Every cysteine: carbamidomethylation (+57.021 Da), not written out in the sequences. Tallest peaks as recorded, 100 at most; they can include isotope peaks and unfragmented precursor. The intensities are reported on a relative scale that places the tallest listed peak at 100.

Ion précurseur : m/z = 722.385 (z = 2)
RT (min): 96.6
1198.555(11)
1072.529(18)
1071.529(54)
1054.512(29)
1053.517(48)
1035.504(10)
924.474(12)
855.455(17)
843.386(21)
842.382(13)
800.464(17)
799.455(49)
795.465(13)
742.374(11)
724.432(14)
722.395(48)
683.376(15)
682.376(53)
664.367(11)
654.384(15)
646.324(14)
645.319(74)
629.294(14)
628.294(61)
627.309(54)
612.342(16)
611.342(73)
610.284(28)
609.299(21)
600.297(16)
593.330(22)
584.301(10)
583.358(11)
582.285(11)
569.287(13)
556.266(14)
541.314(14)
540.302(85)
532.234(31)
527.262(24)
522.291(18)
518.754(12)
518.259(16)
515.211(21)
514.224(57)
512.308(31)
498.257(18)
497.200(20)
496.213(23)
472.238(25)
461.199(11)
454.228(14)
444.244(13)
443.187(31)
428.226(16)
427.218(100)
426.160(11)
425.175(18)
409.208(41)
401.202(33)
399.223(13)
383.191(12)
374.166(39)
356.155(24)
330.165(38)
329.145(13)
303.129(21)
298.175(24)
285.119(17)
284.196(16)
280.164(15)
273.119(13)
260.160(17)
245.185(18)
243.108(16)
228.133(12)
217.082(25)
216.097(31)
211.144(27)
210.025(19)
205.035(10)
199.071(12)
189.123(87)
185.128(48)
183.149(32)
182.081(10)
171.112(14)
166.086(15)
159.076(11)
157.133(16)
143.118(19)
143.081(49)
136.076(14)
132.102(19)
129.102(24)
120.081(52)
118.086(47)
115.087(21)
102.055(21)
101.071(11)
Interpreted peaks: [(118.086, "y1"), (189.123, "y2"), (260.160, "y3"), (799.455, "y8"), (159.076, "b2"), (273.119, "b3"), (374.166, "b4"), (461.199, "b5"), (532.234, "b6"), (645.319, "b7"), (742.374, "b8"), (855.455, "b9"), (1071.529, "b11"), (171.112, "y2-H2O"), (356.155, "b4-H2O"), (443.187, "b5-H2O"), (514.224, "b6-H2O"), (515.211, "b6-NH3"), (627.309, "b7-H2O"), (628.294, "b7-NH3"), (924.474, "b10-H2O"), (1053.517, "b11-H2O"), (280.164, "int PIS-H2O"), (285.119, "int SNT-H2O"), (298.175, "int PIS"), (303.129, "int SNT"), (330.165, "int ISE"), (401.202, "int SEIA"), (427.218, "int PISE"), (540.302, "int PISEI"), (611.342, "int PISEIA"), (102.055, "Imm-E"), (612.342, "int PISEIA isotope"), (629.294, "b7-NH3 isotope"), (646.324, "b7 isotope"), (800.464, "y8 isotope"), (1054.512, "b11-H2O isotope"), (1072.529, "b11 isotope")]
Possible identities:
1. ASNTSALPISEIAAV (confidence 0.99)
Formula: C62H106N16O23
Backbone bonds with an ion: 12 of 14
Termini: one end was not made by the enzyme
Residues the ladder does not order: A1-S2, S10-E11

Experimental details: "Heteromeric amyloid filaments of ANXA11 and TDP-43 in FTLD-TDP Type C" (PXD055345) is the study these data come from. In terms of species, the sample is from Homo sapiens. Recorded for this sample: material: prefrontal cortex, sarkosyl-insoluble filament extract; clinical group: FTLD-TDP type C; extract: sarkosyl-insoluble, chymotrypsin digest; fraction: 2. Protein digestion was performed with chymotrypsin. Acquisition details: instrument Q Exactive Plus, fragmentation HCD.